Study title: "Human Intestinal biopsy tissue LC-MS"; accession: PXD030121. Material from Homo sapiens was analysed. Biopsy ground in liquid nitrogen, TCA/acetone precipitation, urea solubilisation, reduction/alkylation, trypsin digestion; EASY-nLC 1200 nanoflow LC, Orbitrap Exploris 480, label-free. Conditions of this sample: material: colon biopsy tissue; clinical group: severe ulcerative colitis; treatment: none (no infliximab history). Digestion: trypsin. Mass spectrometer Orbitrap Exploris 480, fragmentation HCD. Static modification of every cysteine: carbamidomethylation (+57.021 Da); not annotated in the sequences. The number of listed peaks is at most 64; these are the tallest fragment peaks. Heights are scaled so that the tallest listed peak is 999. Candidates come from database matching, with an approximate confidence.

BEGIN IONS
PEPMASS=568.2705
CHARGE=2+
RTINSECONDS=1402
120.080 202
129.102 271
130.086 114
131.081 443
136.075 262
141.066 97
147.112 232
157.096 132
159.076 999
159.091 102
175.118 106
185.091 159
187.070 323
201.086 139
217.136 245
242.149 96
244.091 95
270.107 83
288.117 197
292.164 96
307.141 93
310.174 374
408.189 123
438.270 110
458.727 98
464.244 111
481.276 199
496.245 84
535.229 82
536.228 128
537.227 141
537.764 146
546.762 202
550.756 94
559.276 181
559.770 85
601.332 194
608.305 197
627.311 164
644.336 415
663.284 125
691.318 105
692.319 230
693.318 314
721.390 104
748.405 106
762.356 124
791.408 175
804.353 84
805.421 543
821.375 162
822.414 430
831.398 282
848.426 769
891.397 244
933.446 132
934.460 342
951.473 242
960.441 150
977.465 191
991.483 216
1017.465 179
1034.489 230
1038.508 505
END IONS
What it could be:
1. TGEGFYK[Carbamyl]YK (0.90)
Molecular formula: C53H74N12O16
Monoisotopic mass: 1134.5346 Da
Cleavages seen: 8 of 8
Protein match: Hydroxyacyl-coenzyme A dehydrogenase, mitochondrial (HADH, Q16836)
Location: 306-314
Protein's organism: Homo sapiens
Residues whose order the peaks leave open: none
Labelled peaks: y1 = 147.112, y2 = 310.174, y3 = 481.276, y4 = 644.336, y5 = 791.408, y6 = 848.426, y7 = 977.465, y8 = 1034.489, b2 = 159.076, b3 = 288.117, y1-H2O = 129.102, y1-NH3 = 130.086, y2-H2O = 292.164, y3-NH3 = 464.244, y4-NH3 = 627.311, y6-NH3 = 831.398, y7-NH3 = 960.441, y8-NH3 = 1017.465, b2-H2O = 141.066, b3-H2O = 270.107, a2 = 131.081, internal GE = 187.070, internal GEG = 244.091, imm. F = 120.080, imm. Y = 136.075